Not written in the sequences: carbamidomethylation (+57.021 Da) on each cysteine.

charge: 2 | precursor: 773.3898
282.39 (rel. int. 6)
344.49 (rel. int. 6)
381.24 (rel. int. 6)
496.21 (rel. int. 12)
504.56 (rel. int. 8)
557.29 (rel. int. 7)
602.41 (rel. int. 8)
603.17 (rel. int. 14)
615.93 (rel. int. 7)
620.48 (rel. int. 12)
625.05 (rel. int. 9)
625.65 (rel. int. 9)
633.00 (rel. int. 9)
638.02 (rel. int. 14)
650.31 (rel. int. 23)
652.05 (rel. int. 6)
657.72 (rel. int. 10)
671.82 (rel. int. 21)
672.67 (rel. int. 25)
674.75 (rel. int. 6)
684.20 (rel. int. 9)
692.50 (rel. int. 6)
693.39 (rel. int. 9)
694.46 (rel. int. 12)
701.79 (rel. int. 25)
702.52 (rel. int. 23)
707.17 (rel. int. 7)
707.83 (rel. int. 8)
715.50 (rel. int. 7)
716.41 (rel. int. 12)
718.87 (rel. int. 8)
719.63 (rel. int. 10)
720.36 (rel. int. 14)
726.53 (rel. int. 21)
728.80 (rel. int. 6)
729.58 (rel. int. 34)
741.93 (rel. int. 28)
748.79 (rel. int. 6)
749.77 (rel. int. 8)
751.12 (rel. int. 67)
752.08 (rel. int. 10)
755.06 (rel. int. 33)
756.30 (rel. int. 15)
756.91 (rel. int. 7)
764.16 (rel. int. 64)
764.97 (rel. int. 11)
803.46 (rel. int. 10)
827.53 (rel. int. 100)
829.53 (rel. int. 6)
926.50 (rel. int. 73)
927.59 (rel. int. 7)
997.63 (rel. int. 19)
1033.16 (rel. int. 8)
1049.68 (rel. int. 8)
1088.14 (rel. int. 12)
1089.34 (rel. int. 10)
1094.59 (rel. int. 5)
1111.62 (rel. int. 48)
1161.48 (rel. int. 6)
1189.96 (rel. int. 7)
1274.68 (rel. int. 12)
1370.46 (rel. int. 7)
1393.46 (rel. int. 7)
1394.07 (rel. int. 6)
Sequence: ASLYNAVTTEDVEK[Label:13C(6)]
Estimated confidence: 0.99
Modifications: a heavy SILAC label on K14
Share of listed intensity explained: 46%
Backbone bonds with an ion: 10 of 13
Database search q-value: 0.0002
Neutral mass: 1544.765 Da
Order not fixed by the main ion series: A1-S2, T9-E10, E13-K14
Peaks accounted for:
mz,ion
282.39,y2
381.24,y3
496.21,y4
602.41,b6-H2O
603.17,b6-NH3
620.48,b6
638.02,y11++
694.46,y12++
702.52,b7-NH3
719.63,b7
726.53,y6
764.16,precursor-H2O++
803.46,b8-NH3
827.53,y7
926.50,y8
927.59,y8 13C
997.63,y9
1094.59,y10-NH3
1111.62,y10
1274.68,y11

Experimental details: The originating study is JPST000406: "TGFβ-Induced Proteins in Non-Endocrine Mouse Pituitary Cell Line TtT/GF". Species of origin: Mus musculus. Protease for the digest: trypsin. Acquisition instrument: LTQ Orbitrap. Fragments were measured at unit resolution, so match them within 0.5 m/z.